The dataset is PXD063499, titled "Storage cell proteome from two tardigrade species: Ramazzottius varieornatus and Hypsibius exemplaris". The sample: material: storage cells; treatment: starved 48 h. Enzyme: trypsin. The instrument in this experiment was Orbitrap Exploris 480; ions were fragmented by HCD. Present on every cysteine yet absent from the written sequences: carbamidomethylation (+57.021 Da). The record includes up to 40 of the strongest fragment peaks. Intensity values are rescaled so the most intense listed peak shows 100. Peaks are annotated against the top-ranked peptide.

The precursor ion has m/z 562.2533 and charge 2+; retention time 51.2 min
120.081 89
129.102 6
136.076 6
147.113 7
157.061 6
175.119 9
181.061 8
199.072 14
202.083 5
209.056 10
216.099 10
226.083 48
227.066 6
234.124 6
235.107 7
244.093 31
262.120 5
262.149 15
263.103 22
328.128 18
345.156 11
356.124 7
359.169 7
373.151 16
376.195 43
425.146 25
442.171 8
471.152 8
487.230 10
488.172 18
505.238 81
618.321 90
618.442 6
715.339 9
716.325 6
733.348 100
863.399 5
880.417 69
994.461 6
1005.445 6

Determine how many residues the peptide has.
It contains 9 residues.

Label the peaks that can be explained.
175.119	y1
262.149	y2
376.195	y3
505.238	y4
618.321	y5
733.348	y6
880.417	y7
994.461	y8
244.093	b2
359.169	y3-NH3
487.230	y4-H2O
715.339	y6-H2O
716.325	y6-NH3
226.083	b2-H2O
227.066	b2-NH3
373.151	b3-H2O
216.099	a2
202.083	NS internal
234.124	NF-CO internal
235.107	FD-CO internal
262.120	NF internal
263.103	FD internal
120.081	imm F

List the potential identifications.
1. ENFDLENSR [99%]

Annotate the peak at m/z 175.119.
The signal at m/z 175.119 corresponds to y1, namely the last residue (R), charge 1+.